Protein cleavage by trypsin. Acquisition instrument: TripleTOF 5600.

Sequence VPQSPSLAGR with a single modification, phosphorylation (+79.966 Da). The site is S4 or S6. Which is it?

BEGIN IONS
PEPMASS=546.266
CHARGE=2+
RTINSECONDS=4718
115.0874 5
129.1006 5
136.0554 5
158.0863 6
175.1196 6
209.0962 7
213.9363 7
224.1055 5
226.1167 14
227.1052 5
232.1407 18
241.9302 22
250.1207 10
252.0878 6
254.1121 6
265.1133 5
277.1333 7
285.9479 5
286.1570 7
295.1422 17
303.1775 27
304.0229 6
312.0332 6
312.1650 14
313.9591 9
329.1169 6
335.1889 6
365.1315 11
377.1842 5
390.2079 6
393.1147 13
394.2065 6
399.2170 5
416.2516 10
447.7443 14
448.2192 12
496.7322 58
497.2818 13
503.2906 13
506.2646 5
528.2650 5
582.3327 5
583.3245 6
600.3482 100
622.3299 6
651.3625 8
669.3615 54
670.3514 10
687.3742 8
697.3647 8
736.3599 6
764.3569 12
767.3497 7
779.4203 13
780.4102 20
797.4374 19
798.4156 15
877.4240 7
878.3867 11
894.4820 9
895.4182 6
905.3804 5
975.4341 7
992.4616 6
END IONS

With the modification at S4, the peptide reads VPQS(ph)PSLAGR. S4 accounts for y5 at 503.2906 and y6 at 600.3482, which S6 cannot do.

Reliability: 99%
Fragment annotation: 600.3482 (y6); 496.7322 (y9++); 669.3615 (y7-H3PO4); 303.1775 (y3); 797.4374 (y8-H3PO4); 232.1407 (y2); 447.7443 (y9-H3PO4++); 503.2906 (y5); 497.2818 (prec-H3PO4++); 878.3867 (y8-NH3); 894.4820 (y9-H3PO4); 767.3497 (y7); 975.4341 (y9-NH3); 335.1889 (y7-H3PO4++); 895.4182 (y8); 583.3245 (y6-NH3); 175.1196 (y1); 394.2065 (b4-H3PO4); 992.4616 (y9); 399.2170 (y8-H3PO4++); 582.3327 (y6-H2O)